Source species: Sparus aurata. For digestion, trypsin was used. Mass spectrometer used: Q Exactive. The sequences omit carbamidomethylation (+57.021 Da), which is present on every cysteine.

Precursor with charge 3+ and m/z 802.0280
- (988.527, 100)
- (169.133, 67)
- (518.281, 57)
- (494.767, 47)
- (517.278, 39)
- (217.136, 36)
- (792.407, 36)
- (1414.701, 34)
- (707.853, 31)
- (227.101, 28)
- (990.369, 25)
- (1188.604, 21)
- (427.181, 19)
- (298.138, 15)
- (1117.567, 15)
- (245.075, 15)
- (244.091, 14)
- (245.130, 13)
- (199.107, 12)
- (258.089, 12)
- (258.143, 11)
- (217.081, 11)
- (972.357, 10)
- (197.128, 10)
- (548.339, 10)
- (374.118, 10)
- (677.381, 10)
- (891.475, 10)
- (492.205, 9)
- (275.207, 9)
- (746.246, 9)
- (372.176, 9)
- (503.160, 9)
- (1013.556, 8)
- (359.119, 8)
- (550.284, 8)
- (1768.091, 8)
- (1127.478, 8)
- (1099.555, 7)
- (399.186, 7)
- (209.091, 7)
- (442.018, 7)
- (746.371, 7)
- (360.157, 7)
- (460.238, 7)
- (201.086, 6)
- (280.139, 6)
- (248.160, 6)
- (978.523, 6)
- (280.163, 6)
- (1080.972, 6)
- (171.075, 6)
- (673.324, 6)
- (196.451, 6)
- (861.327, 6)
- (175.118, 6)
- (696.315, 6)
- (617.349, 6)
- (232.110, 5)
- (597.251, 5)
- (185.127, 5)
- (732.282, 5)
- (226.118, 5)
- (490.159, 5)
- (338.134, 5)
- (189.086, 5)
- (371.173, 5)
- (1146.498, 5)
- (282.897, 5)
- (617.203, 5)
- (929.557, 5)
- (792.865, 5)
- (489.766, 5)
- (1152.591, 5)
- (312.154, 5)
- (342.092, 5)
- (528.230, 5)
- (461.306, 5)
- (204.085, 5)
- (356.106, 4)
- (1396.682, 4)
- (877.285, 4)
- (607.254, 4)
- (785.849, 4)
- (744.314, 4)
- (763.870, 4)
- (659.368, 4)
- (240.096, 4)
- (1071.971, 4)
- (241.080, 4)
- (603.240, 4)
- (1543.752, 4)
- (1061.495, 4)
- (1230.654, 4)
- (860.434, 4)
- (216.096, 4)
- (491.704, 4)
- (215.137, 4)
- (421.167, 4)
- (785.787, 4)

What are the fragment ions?
int PV-CO = 169.133, int ES-CO = 189.086, int PV = 197.128, int EP-CO = 199.107, int EA = 201.086, int EP-H2O = 209.091, int DQ-CO = 216.096, int ES = 217.081, a2 = 217.136, int EP = 227.101, int DQ = 244.091, int DE = 245.075, b2 = 245.130, y2 = 275.207, int PEA = 298.138, int PVD = 312.154, int DEE-H2O = 356.106, int DQD = 359.119, b3 = 360.157, int DEE = 374.118, int EPEA = 427.181, y4 = 461.306, int MDQD = 490.159, y9(2+) = 494.767, int DEEE = 503.160, int PVDES = 528.230, y5 = 548.339, y10-H2O(2+) = 550.284, b5 = 603.240, y6-H2O = 659.368, y6 = 677.381, y13(2+) = 707.853, b6 = 732.282, y7 = 792.407, b7 = 861.327, y8 = 891.475, b8-H2O = 972.357, y9 = 988.527, b8 = 990.369, y10-H2O = 1099.555, y10 = 1117.567, y11 = 1188.604, y13-H2O = 1396.682, y13 = 1414.701, y14 = 1543.752

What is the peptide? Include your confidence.
LMDQDEEEPEAEPVDESSVKK (confidence 99%)

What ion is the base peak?
What appears at m/z 988.527 is y9, namely the last 9 residues (PVDESSVKK), charge 1+.

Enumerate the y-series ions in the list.
y2, y4, y5, y6, y7, y8, y9, y10, y11, y13 and y14.